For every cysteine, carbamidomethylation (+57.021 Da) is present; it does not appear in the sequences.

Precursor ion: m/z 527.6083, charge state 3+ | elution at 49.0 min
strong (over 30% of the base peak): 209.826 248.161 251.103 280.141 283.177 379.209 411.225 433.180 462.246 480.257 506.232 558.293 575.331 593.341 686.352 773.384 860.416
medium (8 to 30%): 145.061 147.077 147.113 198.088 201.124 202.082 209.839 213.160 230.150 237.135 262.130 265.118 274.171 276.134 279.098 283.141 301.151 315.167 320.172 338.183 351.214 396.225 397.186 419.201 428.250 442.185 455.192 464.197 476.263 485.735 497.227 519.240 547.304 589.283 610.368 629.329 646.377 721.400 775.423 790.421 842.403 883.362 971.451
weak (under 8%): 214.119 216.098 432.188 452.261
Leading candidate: AAHVTIQSSGAFYTK (confidence 99%)
Chemical formula: C71H109N19O22
Calculated monoisotopic mass: 1579.7995 Da
Precursor mass error: +2.3 ppm
Bond coverage: 12 of 14
Protein match: Alpha-2-macroglobulin-P (A2m, Q6GQT1)
Organism: Mus musculus
Measured neutral mass: 1579.803 Da
Stretches of unproven order: A1-H3
Annotated peaks:
internal SG: 145.061
y1: 147.113
internal QS-H2O: 198.088
internal VT: 201.124
internal QS: 216.098
y2-H2O: 230.150
internal HV: 237.135
y2: 248.161
b3-H2O: 262.130
internal YT: 265.118
internal GAF: 276.134
b3: 280.141
y5++: 315.167
internal HVT-H2O: 320.172
internal HVT: 338.183
a4: 351.214
b4: 379.209
y3: 411.225
a5: 452.261
b5-H2O: 462.246
b5: 480.257
y9-H2O++: 485.735
y4: 558.293
b6-H2O: 575.331
b6: 593.341
y5: 629.329
y6: 686.352
b7: 721.400
y7: 773.384
b8-H2O: 790.421
y8-H2O: 842.403
y8: 860.416
y9-NH3: 971.451

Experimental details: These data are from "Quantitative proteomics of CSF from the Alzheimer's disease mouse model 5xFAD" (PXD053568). Derived from Mus musculus. The study tests how amyloid pathology in the 5xFAD Alzheimer's disease mouse model changes the cerebrospinal fluid proteome, using an improved CSF collection method. CSF from 7-month-old 5xFAD mice and wild-type littermates (n = 5 each) was analysed by label-free LC-MS/MS with both data-dependent and data-independent acquisition. Conditions of this sample: material: cerebrospinal fluid. Digestion was done with trypsin. Data were collected with HCD fragmentation on Q Exactive HF.